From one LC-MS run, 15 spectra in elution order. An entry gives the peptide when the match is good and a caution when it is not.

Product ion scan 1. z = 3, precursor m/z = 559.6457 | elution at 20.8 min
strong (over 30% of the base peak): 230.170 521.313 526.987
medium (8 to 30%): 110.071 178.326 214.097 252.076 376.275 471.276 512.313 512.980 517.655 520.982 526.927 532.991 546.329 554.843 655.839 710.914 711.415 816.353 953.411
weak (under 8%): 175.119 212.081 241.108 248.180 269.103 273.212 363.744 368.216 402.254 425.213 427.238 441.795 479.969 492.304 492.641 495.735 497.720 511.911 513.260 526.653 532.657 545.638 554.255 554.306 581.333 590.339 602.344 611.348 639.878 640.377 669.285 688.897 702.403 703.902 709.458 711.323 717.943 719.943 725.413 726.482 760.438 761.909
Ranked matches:
1. (+229.16)-ATS(+79.97)PERPPRK(+229.16) [99%]
Molecular formula: C64[13C]8H124N19[15N]2O22P
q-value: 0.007
Fragment ions: 230.170 [tag ion], 273.212 [a1], 363.744 [y4²⁺], 376.275 [y1], 402.254 [b2], 427.238 [b6-H3PO4²⁺], 441.795 [y5²⁺], 471.276 [b3-H3PO4], 526.987 [parent-H3PO4³⁺], 546.329 [y7-NH3²⁺], 554.843 [y7²⁺], 602.344 [b9-H3PO4²⁺], 639.878 [y9-H3PO4²⁺], 640.377 [y9-H3PO4²⁺ 13C], 709.458 [y4-NH3], 726.482 [y4]

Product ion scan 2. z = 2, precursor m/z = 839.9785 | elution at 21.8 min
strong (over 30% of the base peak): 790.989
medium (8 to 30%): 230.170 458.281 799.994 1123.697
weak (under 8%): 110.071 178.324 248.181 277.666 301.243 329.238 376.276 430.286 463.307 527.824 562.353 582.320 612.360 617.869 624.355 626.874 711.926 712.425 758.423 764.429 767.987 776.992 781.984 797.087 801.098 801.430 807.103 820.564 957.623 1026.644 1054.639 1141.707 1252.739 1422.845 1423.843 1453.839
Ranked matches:
1. (+229.16)-VEPS(+79.97)HK(+229.16)SK(+229.16) [99%]
Molecular formula: C63[13C]12H127N15[15N]3O22P
Fragment ions: 110.071 [immonium H], 230.170 [tag ion], 301.243 [a1], 329.238 [b1], 376.276 [y1], 430.286 [a2], 458.281 [b2], 463.307 [y2], 562.353 [y6-H3PO4²⁺], 624.355 [b4-H3PO4], 626.874 [y7-H3PO4²⁺], 790.989 [parent-H3PO4²⁺], 820.564 [y3], 957.623 [y4], 1026.644 [y5-H3PO4], 1123.697 [y6-H3PO4], 1252.739 [y7-H3PO4]

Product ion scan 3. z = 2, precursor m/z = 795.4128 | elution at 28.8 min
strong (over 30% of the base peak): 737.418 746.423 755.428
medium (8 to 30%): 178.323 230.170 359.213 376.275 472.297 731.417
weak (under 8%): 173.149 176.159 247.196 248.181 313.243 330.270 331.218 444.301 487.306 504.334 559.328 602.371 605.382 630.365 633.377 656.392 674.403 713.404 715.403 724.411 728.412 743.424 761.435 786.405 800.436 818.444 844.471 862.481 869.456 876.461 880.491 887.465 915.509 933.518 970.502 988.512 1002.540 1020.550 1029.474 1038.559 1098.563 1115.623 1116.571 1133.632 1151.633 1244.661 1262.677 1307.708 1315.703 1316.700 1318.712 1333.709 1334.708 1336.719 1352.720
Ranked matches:
1. (+229.16)-ELSATSS(+79.97)TQK(+229.16) [95%]
Molecular formula: C58[13C]8H115N14[15N]2O26P
Fragment ions: 230.170 [tag ion], 331.218 [a1], 359.213 [b1], 376.275 [y1], 444.301 [a2], 472.297 [b2], 487.306 [y2-NH3], 504.334 [y2], 559.328 [b3], 602.371 [a4], 605.382 [y3], 630.365 [b4], 674.403 [y4-H3PO4], 713.404 [b5-H2O], 731.417 [b5], 746.423 [parent-H3PO4²⁺], 761.435 [y5-H3PO4], 786.405 [parent-H2O²⁺], 800.436 [b6-H2O], 818.444 [b6], 862.481 [y6-H3PO4], 887.465 [b7-H3PO4], 933.518 [y7-H3PO4], 988.512 [b8-H3PO4], 1020.550 [y8-H3PO4], 1116.571 [b9-H3PO4], 1133.632 [y9-H3PO4]

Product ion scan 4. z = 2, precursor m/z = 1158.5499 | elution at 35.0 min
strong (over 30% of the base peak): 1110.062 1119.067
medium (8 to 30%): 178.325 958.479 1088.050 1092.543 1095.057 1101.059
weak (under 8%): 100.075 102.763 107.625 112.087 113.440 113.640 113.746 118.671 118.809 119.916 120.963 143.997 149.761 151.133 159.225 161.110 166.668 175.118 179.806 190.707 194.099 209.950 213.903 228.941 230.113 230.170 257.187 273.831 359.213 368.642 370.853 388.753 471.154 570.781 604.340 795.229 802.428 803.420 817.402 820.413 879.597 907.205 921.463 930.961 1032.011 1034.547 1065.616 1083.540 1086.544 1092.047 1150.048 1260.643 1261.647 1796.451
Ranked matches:
1. (+229.16)-EESARSS(+79.97)PELTSESLTQR [80%]
2. (+229.16)-EESARS(+79.97)SPELTSESLTQR [10%]
Fragment ions for the leading candidate: 112.087 [immonium R-NH3], 175.118 [y1], 230.170 [tag ion], 359.213 [b1], 604.340 [y5], 802.428 [b5], 820.413 [y7], 921.463 [y8], 958.479 [b7-H3PO4], 1034.547 [y9], 1260.643 [y11], 1261.647 [y11 13C]

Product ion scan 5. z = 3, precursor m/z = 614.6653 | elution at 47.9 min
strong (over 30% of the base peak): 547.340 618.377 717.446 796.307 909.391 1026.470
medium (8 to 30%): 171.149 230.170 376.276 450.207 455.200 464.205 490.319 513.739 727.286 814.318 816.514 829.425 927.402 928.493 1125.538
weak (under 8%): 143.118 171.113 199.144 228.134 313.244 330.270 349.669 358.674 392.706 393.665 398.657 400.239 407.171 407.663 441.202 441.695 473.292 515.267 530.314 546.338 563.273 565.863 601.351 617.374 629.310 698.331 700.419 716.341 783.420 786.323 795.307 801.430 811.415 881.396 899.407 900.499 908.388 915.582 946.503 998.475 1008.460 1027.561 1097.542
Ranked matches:
1. (+229.16)-TS(+79.97)DNSIVVVAGNK(+229.16) [55%]
2. (+229.16)-T(+79.97)SDNSIVVVAGNK(+229.16) [40%]
Fragment ions for the leading candidate: 143.118 [int. VA-CO], 171.113 [int. VA], 171.149 [int. VV-CO], 199.144 [int. VV], 228.134 [int. VAG], 230.170 [tag ion], 376.276 [y1], 400.239 [b2-H3PO4], 473.292 [y2-NH3], 490.319 [y2], 515.267 [b3-H3PO4], 530.314 [y3-NH3], 547.340 [y3], 601.351 [y4-NH3], 618.377 [y4], 629.310 [b4-H3PO4], 700.419 [y5-NH3], 716.341 [b5-H3PO4], 717.446 [y5], 727.286 [b4], 786.323 [a5], 796.307 [b5-H2O], 814.318 [b5], 816.514 [y6], 829.425 [b6-H3PO4], 899.407 [a6], 909.391 [b6-H2O], 915.582 [y7], 927.402 [b6], 928.493 [b7-H3PO4], 998.475 [a7], 1008.460 [b7-H2O], 1026.470 [b7], 1027.561 [b8-H3PO4], 1097.542 [a8], 1125.538 [b8]

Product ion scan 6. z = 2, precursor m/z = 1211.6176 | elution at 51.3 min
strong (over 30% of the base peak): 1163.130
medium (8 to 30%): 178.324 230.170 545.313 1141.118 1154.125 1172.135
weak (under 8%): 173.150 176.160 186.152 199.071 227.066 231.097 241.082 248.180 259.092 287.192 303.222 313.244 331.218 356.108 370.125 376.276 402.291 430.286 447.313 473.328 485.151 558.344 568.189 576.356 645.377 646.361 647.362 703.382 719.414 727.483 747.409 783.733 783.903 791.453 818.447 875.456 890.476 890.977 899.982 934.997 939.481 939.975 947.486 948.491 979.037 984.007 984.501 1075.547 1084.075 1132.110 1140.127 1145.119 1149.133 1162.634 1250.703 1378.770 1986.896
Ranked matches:
1. (+229.16)-TVDTTAEQTSFRIS(+79.97)EAK(+229.16) [95%]
Molecular formula: C95[13C]8H171N24[15N]2O38P
Fragment ions: 230.170 [tag ion], 303.222 [a1], 331.218 [b1], 376.276 [y1], 402.291 [a2], 430.286 [b2], 447.313 [y2], 545.313 [b3], 558.344 [y3-H2O], 576.356 [y3], 645.377 [y4-H3PO4], 646.361 [b4], 719.414 [a5], 747.409 [b5], 783.903 [b12²⁺], 818.447 [b6], 890.476 [y14-H3PO4²⁺], 947.486 [b7], 1075.547 [b8], 1162.634 [parent-H3PO4²⁺]

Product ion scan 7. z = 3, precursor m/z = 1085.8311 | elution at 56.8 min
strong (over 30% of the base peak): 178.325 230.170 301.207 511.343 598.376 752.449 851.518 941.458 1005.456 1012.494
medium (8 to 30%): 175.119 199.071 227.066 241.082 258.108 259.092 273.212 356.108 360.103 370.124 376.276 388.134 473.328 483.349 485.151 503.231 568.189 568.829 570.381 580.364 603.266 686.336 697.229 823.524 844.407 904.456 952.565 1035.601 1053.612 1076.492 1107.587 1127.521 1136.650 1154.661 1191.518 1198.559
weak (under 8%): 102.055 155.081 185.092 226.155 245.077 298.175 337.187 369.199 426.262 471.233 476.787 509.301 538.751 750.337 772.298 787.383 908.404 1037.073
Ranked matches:
1. (+229.16)-APLSPGVTTTLT(+79.97)DDEDAADAPGTFSM(+15.99)GHR [90%]
2. (+229.16)-APLSPGVTTT(+79.97)LTDDEDAADAPGTFSM(+15.99)GHR [5%]
Molecular formula: C131[13C]4H213N35[15N]O53PS
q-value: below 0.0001
Fragment ions for the leading candidate: 102.055 [immonium E], 155.081 [int. PG], 175.119 [y1], 185.092 [int. SP], 227.066 [int. DE-H2O], 230.170 [tag ion], 245.077 [int. DE], 258.108 [int. DAA], 273.212 [a1], 298.175 [int. PLS], 301.207 [b1], 360.103 [int. DDE], 369.199 [y3], 471.233 [y9-CH4SO²⁺], 483.349 [a3], 503.231 [y9²⁺], 511.343 [b3], 538.751 [y10²⁺], 570.381 [a4], 580.364 [b4-H2O], 598.376 [b4], 603.266 [y5], 686.336 [y6-CH4SO], 750.337 [y6], 752.449 [b6], 787.383 [y7-CH4SO], 823.524 [a7], 844.407 [y8-CH4SO], 851.518 [b7], 908.404 [y8], 941.458 [y9-CH4SO], 952.565 [b8], 1005.456 [y9], 1012.494 [y10-CH4SO], 1035.601 [b9-H2O], 1053.612 [b9], 1076.492 [y10], 1127.521 [y11-CH4SO], 1136.650 [b10-H2O], 1154.661 [b10], 1191.518 [y11], 1198.559 [y12-CH4SO]

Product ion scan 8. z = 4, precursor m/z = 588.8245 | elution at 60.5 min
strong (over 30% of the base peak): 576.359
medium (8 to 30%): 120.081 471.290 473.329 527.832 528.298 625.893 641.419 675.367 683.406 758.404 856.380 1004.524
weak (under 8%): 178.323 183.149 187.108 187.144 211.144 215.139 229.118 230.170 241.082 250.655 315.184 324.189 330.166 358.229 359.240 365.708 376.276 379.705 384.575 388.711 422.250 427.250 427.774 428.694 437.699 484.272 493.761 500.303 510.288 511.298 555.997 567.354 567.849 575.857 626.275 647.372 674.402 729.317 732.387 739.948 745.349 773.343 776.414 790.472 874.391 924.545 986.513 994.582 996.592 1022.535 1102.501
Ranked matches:
1. (+229.16)-AGS(+79.97)TFTIDVPISGRPAPK(+229.16) [95%]
Molecular formula: C97[13C]8H173N24[15N]2O32P
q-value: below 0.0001
Fragment ions: 120.081 [immonium F], 183.149 [int. PI-CO], 187.144 [int. TI-CO], 211.144 [int. PI], 215.139 [int. TI], 229.118 [int. ID], 230.170 [tag ion], 330.166 [int. TID], 358.229 [b2], 376.276 [y1], 384.575 [y9³⁺], 422.250 [int. RPAP], 427.250 [b3-H3PO4], 427.774 [y6²⁺], 471.290 [y7²⁺], 473.329 [y2], 511.298 [int. PISGR], 527.832 [y8²⁺], 528.298 [b4-H3PO4], 567.354 [y9-H2O²⁺], 567.849 [y9-NH3²⁺], 576.359 [y9²⁺], 625.893 [y10²⁺], 626.275 [b4], 641.419 [y4], 674.402 [y11-H2O²⁺], 675.367 [b5-H3PO4], 683.406 [y11²⁺], 739.948 [y12²⁺], 745.349 [a5], 773.343 [b5], 776.414 [b6-H3PO4], 790.472 [y13²⁺], 856.380 [b6-H2O], 874.391 [b6], 924.545 [y7-NH3], 1004.524 [b8-H3PO4], 1102.501 [b8]

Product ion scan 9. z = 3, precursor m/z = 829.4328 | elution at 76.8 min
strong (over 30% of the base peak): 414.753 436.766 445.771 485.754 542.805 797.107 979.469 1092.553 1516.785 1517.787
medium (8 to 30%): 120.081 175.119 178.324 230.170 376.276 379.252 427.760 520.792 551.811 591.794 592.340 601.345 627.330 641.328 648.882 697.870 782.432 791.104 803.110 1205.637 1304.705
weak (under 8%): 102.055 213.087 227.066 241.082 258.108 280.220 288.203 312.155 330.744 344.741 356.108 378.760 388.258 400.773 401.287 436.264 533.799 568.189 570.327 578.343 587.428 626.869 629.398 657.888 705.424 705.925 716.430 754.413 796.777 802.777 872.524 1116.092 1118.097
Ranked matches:
1. (+229.16)-K(+229.16)TS(+79.97)DPDVILC(+45.99)NSVELIR [95%]
Molecular formula: C98[13C]8H183N24[15N]2O35PS2
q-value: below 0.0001
Fragment ions: 102.055 [immonium E], 175.119 [y1], 213.087 [int. DP], 230.170 [tag ion], 288.203 [y2], 312.155 [int. PDV], 344.741 [b2²⁺], 379.252 [b3-H3PO4²⁺], 401.287 [y3], 436.766 [b4-H3PO4²⁺], 485.754 [b4²⁺], 542.805 [b6-H3PO4²⁺], 587.428 [b1], 591.794 [b6²⁺], 592.340 [b7-H3PO4²⁺], 629.398 [y5], 641.328 [b7²⁺], 648.882 [b8-H3PO4²⁺], 697.870 [b8²⁺], 705.424 [b9-H3PO4²⁺], 705.925 [b9-H3PO4²⁺ 13C], 716.430 [y6], 754.413 [b9²⁺], 796.777 [parent-H3PO4³⁺], 872.524 [b4-H3PO4], 979.469 [y8], 1092.553 [y9], 1205.637 [y10], 1304.705 [y11], 1516.785 [y13], 1517.787 [y13 13C]

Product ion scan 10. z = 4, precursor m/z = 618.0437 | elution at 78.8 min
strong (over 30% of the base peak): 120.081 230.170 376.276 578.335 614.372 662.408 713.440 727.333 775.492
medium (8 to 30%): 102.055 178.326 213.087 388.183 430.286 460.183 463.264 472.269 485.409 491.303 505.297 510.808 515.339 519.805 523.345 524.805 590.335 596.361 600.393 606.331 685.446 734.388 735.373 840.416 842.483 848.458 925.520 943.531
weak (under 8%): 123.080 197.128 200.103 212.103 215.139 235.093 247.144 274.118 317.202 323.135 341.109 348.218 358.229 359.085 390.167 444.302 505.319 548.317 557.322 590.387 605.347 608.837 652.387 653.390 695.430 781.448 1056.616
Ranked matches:
1. (+229.16)-SLPSVETLGC(+45.99)TS(+79.97)VIC(+45.99)SDK(+229.16) [60%]
2. (+229.16)-SLPSVETLGC(+45.99)T(+79.97)SVIC(+45.99)SDK(+229.16) [35%]
Fragment ions for the leading candidate: 102.055 [immonium E], 197.128 [int. TL-H2O], 215.139 [int. TL], 230.170 [tag ion], 317.202 [b1], 376.276 [y1], 430.286 [b2], 491.303 [y2], 578.335 [y3], 596.361 [b4-H2O], 614.372 [b4], 685.446 [a5], 695.430 [b5-H2O], 713.440 [b5], 727.333 [y4], 840.416 [y5], 842.483 [b6], 925.520 [b7-H2O], 943.531 [b7], 1056.616 [b8]

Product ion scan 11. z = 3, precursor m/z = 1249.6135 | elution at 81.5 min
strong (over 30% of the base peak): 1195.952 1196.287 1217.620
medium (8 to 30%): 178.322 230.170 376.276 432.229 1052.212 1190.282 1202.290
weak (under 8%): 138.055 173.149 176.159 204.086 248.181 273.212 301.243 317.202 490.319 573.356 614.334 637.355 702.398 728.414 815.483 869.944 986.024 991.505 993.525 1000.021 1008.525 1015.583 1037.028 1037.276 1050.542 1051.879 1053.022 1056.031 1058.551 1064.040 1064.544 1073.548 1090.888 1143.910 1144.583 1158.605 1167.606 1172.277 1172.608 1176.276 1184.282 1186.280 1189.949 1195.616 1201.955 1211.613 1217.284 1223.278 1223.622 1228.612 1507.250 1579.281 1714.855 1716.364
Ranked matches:
1. (+229.16)-SDLS(+79.97)RELEEISERLEEAGGATSAQIEM(+15.99)NK(+229.16) [30%]
2. (+229.16)-SDLSRELEEISERLEEAGGATS(+79.97)AQIEM(+15.99)NK(+229.16) [30%]
3. (+229.16)-SDLSRELEEISERLEEAGGAT(+79.97)SAQIEM(+15.99)NK(+229.16) [15%]
4. (+229.16)-SDLSRELEEIS(+79.97)ERLEEAGGATSAQIEM(+15.99)NK(+229.16) [10%]
Fragment ions for the leading candidate: 230.170 [tag ion], 317.202 [b1], 376.276 [y1], 432.229 [b2], 490.319 [y2], 573.356 [y3-CH4SO], 614.334 [b4-H3PO4], 637.355 [y3], 702.398 [y4-CH4SO], 815.483 [y5-CH4SO], 1064.040 [b16-H3PO4²⁺]

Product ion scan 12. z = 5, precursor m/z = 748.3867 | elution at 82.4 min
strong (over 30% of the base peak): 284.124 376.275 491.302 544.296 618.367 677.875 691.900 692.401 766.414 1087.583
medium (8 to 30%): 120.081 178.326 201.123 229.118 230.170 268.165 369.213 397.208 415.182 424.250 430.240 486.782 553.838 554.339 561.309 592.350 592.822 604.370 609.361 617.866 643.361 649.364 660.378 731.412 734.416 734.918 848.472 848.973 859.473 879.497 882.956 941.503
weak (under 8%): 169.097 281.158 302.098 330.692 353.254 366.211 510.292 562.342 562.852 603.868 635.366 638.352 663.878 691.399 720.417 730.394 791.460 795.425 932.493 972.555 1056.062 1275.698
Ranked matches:
1. (+229.16)-GHHVAQLDPLGILDADLDS(+79.97)SVPADIISSTDK(+229.16) [55%]
2. (+229.16)-GHHVAQLDPLGILDADLDSS(+79.97)VPADIISSTDK(+229.16) [45%]
Fragment ions for the leading candidate: 169.097 [int. PA], 201.123 [int. IS], 229.118 [int. LD], 230.170 [tag ion], 268.165 [int. PLG], 281.158 [b3²⁺], 284.124 [int. PAD], 302.098 [int. DAD], 330.692 [b4²⁺], 366.211 [b5²⁺], 376.275 [y1], 397.208 [int. PADI], 415.182 [int. LDAD], 424.250 [b2], 430.240 [b6²⁺], 486.782 [b7²⁺], 491.302 [y2], 510.292 [int. PADII], 544.296 [b8²⁺], 561.309 [b3], 592.350 [y3], 592.822 [b9²⁺], 609.361 [int. PLGILD], 638.352 [y10²⁺], 649.364 [b10²⁺], 660.378 [b4], 677.875 [b11²⁺], 731.412 [b5], 734.416 [b12²⁺], 734.918 [b12²⁺ 13C], 766.414 [y5], 848.472 [b14²⁺], 848.973 [b14²⁺ 13C], 859.473 [b6], 879.497 [y6], 932.493 [b16-H2O²⁺], 941.503 [b16²⁺], 972.555 [b7], 1087.583 [b8], 1275.698 [y10]

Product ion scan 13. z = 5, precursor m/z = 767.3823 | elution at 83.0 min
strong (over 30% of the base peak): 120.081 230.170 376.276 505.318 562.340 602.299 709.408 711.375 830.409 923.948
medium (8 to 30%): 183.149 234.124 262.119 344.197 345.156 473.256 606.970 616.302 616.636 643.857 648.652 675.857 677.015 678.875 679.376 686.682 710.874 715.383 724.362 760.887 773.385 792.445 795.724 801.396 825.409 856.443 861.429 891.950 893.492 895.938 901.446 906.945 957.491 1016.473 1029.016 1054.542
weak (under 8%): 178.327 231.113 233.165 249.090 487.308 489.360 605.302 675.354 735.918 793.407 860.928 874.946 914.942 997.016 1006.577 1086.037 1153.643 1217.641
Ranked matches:
1. (+229.16)-NEELDAMMK(+229.16)EAS(+79.97)GPINFTVFLTM(+15.99)FGEK(+229.16) [95%]
Molecular formula: C159[13C]12H270N34[15N]3O53PS3
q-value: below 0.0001
Fragment ions: 120.081 [immonium F], 230.170 [tag ion], 234.124 [int. NF-CO], 249.090 [int. TM(+15.99)], 262.119 [int. NF], 376.276 [y1], 473.256 [b2], 487.308 [y2-H2O], 505.318 [y2], 562.340 [y3], 602.299 [b3], 709.408 [y4], 715.383 [b4], 792.445 [y5-CH4SO], 825.409 [b10²⁺], 830.409 [b5], 856.443 [y5], 860.928 [b11²⁺], 861.429 [b11²⁺ 13C], 893.492 [y6-CH4SO], 901.446 [b6], 957.491 [y6], 1006.577 [y7-CH4SO], 1153.643 [y8-CH4SO], 1217.641 [y8]

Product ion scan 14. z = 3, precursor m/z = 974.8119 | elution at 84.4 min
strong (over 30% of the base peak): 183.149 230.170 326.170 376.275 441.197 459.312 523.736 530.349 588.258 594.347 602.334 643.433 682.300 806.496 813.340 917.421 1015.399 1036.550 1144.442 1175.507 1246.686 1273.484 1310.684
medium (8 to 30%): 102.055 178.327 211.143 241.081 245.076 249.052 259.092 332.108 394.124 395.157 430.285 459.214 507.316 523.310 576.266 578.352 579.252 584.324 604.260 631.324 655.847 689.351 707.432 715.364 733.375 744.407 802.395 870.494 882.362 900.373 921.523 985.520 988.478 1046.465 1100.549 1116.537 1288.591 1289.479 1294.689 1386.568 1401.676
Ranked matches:
1. (+229.16)-S(+79.97)LGDMSDEELLLPIDDYLAM(+15.99)K(+229.16) [98%]
Molecular formula: C119[13C]8H207N24[15N]2O45PS2
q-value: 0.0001
Fragment ions: 102.055 [immonium E], 183.149 [int. LP-CO], 211.143 [int. LP], 230.170 [tag ion], 241.081 [int. EE-H2O], 245.076 [int. DE], 259.092 [int. EE], 326.170 [int. PID], 332.108 [int. SDE], 376.275 [y1], 394.124 [int. DDY], 441.197 [int. PIDD], 459.312 [y2-CH4SO], 523.310 [y2], 530.349 [y3-CH4SO], 584.324 [b4-H3PO4], 594.347 [y3], 604.260 [int. PIDDY], 643.433 [y4-CH4SO], 655.847 [y9²⁺], 682.300 [b4], 707.432 [y4], 715.364 [b5-H3PO4], 802.395 [b6-H3PO4], 806.496 [y5-CH4SO], 813.340 [b5], 870.494 [y5], 882.362 [b6-H2O], 900.373 [b6], 917.421 [b7-H3PO4], 921.523 [y6-CH4SO], 985.520 [y6], 1015.399 [b7], 1036.550 [y7-CH4SO], 1046.465 [b8-H3PO4], 1100.549 [y7], 1144.442 [b8], 1175.507 [b9-H3PO4], 1246.686 [y9-CH4SO], 1273.484 [b9], 1288.591 [b10-H3PO4], 1310.684 [y9], 1386.568 [b10], 1401.676 [b11-H3PO4]

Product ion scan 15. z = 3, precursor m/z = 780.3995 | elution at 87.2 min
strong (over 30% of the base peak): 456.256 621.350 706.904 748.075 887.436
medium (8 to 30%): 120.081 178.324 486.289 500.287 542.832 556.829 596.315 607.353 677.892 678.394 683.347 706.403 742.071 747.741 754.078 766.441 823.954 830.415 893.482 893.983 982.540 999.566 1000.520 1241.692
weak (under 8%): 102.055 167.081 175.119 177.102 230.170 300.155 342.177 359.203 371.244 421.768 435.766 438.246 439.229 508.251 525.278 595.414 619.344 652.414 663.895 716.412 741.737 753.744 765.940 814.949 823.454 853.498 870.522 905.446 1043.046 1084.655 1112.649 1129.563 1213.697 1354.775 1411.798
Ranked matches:
1. (+229.16)-LRLEEELELGFSAS(+79.97)PPSR [99%]
Molecular formula: C97[13C]4H165N25[15N]O35P
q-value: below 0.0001
Fragment ions: 102.055 [immonium E], 120.081 [immonium F], 175.119 [y1], 230.170 [tag ion], 300.155 [int. ELG], 342.177 [y3-NH3], 359.203 [y3], 371.244 [b4²⁺], 435.766 [b5²⁺], 438.246 [y4-H2O], 439.229 [y4-NH3], 456.256 [y4], 500.287 [b6²⁺], 525.278 [y5-H3PO4], 556.829 [b7²⁺], 595.414 [b3-NH3], 596.315 [y6-H3PO4], 621.350 [b8²⁺], 677.892 [b9²⁺], 678.394 [b9²⁺ 13C], 683.347 [y7-H3PO4], 706.403 [b10²⁺], 706.904 [b10²⁺ 13C], 747.741 [parent-H3PO4³⁺], 823.454 [b12²⁺], 830.415 [y8-H3PO4], 853.498 [b5-NH3], 870.522 [b5], 887.436 [y9-H3PO4], 893.482 [b14-H3PO4²⁺], 982.540 [b6-NH3], 999.566 [b6], 1000.520 [y10-H3PO4], 1084.655 [a7], 1112.649 [b7], 1129.563 [y11-H3PO4], 1213.697 [a8], 1241.692 [b8], 1354.775 [b9], 1411.798 [b10]

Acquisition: The sample is from Mus musculus. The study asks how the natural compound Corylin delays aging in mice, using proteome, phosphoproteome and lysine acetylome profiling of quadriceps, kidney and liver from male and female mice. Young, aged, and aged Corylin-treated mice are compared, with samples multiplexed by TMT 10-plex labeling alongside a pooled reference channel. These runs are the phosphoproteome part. Experimental condition: strain: C57BL/6J; material: quadriceps muscle; extract: TiO2 phosphopeptide enrichment (acetyl-lysine flow-through); sex: male; mixed groups: young, aged, aged + Corylin, pooled reference. Proteins were proteolysed with trypsin. These spectra were measured on Orbitrap Fusion Lumos.